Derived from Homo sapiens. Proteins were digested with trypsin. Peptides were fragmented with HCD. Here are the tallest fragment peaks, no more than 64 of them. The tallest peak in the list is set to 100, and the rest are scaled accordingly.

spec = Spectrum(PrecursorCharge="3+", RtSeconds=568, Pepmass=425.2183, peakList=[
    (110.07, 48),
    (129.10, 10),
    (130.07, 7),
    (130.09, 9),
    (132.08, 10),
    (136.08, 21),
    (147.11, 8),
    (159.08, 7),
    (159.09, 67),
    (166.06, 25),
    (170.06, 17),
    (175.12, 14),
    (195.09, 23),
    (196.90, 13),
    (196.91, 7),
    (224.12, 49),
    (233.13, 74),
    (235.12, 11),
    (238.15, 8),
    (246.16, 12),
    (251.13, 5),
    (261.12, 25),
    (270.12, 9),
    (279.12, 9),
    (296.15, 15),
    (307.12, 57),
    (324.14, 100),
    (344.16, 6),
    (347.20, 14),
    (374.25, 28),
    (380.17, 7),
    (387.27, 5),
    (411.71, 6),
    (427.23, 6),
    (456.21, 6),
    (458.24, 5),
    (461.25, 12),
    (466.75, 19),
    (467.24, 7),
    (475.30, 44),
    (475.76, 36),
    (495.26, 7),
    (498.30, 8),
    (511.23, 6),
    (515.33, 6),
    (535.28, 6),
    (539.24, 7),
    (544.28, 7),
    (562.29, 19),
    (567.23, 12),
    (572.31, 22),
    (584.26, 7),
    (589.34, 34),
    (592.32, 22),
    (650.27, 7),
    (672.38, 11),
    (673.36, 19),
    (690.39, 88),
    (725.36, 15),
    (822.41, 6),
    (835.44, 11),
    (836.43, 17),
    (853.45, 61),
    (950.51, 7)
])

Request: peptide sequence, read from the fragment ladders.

The precursor at m/z 425.2183, charge 3+, has a neutral mass of 1272.633 Da.

The y series is read from the C-terminus and starts from water plus a proton (19.018):
y1 147.11: +128.09 = K
y3 374.25: +227.14 = tentatively A + R, or L/I + N, or Q + V, order unknown
y4 475.30: +101.05 = T
y5 589.34: +114.04 = N
y6 690.39: +101.05 = T
y7 853.45: +163.06 = Y
y8 950.51: +97.06 = P
Interval from the last y ion to the full peptide (MH+): 323.13 = tentatively H + W, order unknown

b fragments, read from the N-terminus, starting with one proton (1.007):
b2 324.14: +323.13 = tentatively H + W, order unknown
b4 584.26: +260.12 = tentatively L/I + M(+15.99), or P + Y, order unknown

From these steps alone: [323.13 Da]PYTNT[227.14 Da]K.

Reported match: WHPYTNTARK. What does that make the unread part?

323.13 Da is WH, whose residues add up to 323.138.
227.14 Da is AR, whose residues add up to 227.138.
Total: 1272.636 Da calculated, 1272.633 Da from the precursor.

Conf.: 0.99
What each peak is: imm(H) = 110.07, y1-H2O = 129.10, y1-NH3 = 130.09, imm(Y) = 136.08, y1 = 147.11, imm(W) = 159.09, internal PY-CO = 233.13, internal HP = 235.12, y4++ = 238.15, internal PY = 261.12, a2 = 296.15, b2 = 324.14, y3 = 374.25, y7++ = 427.23, y8-H2O++ = 466.75, y8-NH3++ = 467.24, y4 = 475.30, y8++ = 475.76, y9-H2O++ = 535.28, y5-NH3 = 572.31, b4 = 584.26, y5 = 589.34, y6-H2O = 672.38, y6-NH3 = 673.36, y6 = 690.39, y7-H2O = 835.44, y7-NH3 = 836.43, y7 = 853.45, y8 = 950.51